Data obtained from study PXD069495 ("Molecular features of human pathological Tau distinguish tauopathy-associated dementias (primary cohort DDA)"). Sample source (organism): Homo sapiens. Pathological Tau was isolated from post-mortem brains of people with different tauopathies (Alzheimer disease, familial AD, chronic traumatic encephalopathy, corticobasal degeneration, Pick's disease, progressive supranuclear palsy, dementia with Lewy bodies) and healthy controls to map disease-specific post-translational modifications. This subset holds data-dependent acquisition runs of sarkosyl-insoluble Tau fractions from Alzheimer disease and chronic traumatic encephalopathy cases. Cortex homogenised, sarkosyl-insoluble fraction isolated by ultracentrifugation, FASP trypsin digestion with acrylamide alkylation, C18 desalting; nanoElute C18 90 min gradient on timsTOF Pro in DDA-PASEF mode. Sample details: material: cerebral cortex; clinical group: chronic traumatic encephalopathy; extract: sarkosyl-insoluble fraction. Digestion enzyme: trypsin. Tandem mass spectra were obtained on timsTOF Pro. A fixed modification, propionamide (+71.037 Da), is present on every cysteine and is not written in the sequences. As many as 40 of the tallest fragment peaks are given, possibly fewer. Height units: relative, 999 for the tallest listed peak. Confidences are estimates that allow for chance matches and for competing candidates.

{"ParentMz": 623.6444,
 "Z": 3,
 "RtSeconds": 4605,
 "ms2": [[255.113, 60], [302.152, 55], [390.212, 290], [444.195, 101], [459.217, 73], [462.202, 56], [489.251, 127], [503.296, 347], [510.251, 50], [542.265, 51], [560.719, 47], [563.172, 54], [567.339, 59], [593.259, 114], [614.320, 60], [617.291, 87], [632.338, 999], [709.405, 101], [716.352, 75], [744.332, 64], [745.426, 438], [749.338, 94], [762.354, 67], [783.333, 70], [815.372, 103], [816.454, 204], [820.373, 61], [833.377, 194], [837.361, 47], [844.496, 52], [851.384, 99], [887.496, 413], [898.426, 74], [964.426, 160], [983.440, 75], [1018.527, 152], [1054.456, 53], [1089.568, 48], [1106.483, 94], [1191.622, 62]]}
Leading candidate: GAASFGTSTAMAALELTNR
Confidence: 0.90
Elemental formula: C78H129N23O28S | Monoisotopic mass: 1867.9098 Da | Precursor mass error: +0.8 ppm | Backbone bonds with an ion: 8 of 18 | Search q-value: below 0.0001 | From protein: Autophagy-related protein 2 homolog B (ATG2B, Q96BY7) | Protein positions: 1928-1946 | Neutral mass: 1867.911 Da | Stretches of unproven order: G1-T9, T17-R19
Ions assigned: y3 at 390.212 | y4 at 503.296 | y5-18 at 614.320 | y5 at 632.338 | y6 at 745.426 | b9-18 at 762.354 | y7 at 816.454 | b10-18 at 833.377 | b10 at 851.384 | y8 at 887.496 | b11-18 at 964.426 | y9 at 1018.527 | y10 at 1089.568 | b13-18 at 1106.483